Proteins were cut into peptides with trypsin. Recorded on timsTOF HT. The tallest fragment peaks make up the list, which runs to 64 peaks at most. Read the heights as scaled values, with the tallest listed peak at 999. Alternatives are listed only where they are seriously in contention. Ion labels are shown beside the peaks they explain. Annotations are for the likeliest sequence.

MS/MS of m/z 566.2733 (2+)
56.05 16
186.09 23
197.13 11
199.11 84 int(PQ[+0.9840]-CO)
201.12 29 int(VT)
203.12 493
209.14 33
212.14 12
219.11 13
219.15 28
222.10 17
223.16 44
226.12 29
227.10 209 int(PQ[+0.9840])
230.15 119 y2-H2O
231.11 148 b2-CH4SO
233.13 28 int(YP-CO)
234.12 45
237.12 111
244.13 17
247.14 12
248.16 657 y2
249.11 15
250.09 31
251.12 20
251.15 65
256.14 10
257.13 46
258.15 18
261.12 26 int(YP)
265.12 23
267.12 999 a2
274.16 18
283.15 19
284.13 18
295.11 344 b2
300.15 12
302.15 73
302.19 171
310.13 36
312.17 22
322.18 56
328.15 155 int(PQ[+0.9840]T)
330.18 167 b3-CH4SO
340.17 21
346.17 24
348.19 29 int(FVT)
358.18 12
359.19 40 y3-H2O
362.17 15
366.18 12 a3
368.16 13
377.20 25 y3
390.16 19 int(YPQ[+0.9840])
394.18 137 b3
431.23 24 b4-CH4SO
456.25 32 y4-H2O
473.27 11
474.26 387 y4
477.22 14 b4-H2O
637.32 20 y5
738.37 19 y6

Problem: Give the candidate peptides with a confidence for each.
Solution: M[+15.9949]FVTYPQ[+0.9840]TK
Conf.: 95%

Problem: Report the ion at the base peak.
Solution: m/z 267.12 is a2: the first 2 residues (MF), charge 1+, minus CO.

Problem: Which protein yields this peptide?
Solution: Hemoglobin subunit alpha-D (HBA1, A0A1V0ENL2, Anser cygnoides), residues 32 to 40 (shared; other genes: 1).

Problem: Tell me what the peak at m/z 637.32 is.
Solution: What appears at m/z 637.32 is y5, namely the last 5 residues (YPQTK), charge 1+.

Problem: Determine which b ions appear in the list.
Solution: b2 and b3.